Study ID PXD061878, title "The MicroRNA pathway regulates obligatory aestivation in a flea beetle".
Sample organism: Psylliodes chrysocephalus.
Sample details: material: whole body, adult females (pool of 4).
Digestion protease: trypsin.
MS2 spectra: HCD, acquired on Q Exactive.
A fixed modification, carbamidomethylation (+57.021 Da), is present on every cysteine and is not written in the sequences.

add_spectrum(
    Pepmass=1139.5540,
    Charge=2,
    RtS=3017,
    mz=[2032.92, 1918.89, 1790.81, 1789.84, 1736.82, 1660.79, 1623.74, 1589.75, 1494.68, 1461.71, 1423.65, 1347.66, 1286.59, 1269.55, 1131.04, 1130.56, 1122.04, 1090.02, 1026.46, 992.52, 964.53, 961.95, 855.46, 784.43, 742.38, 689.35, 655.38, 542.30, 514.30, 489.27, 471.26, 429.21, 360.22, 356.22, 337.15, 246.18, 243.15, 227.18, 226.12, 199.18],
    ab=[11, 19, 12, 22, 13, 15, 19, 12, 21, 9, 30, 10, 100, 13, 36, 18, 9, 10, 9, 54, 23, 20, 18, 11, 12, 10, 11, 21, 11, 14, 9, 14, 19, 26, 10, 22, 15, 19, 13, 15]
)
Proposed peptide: LLEWLEAHPEENQAEENKV
Match confidence: high, 99%
Modified residues: none
Chemical formula: C100H152N26O35
Theoretical neutral mass: 2277.0913 Da
Precursor mass error: +0.9 ppm
Explained intensity: 91%
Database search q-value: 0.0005
Stretches of unproven order: P9-E11, K18-V19
Labelled peaks:
ion	m/z
y(11)	1286.59
b(8)	992.52
parent-NH3 2+	1131.04
y(12)	1423.65
b(3)	356.22
a(8)	964.53
b(15)	1789.84
y(2)	246.18
b(4)	542.30
y(13)	1494.68
y(16) 2+	961.95
b(2)	227.18
b(16)	1918.89
y(3)	360.22
y(14)	1623.74
b(7)	855.46
parent-H2O 2+	1130.56
b(14)	1660.79
NK internal	243.15
a(2)	199.18
LEW internal	429.21
y(4)	489.27
y(15)	1736.82
y(11)-NH3	1269.55
b(13)	1589.75
b(5)	655.38
b(6)	784.43
b(17)	2032.92
a(4)	514.30
y(6)	689.35
b(11)	1347.66
y(17) 2+	1026.46
b(12)	1461.71
y(4)-H2O	471.26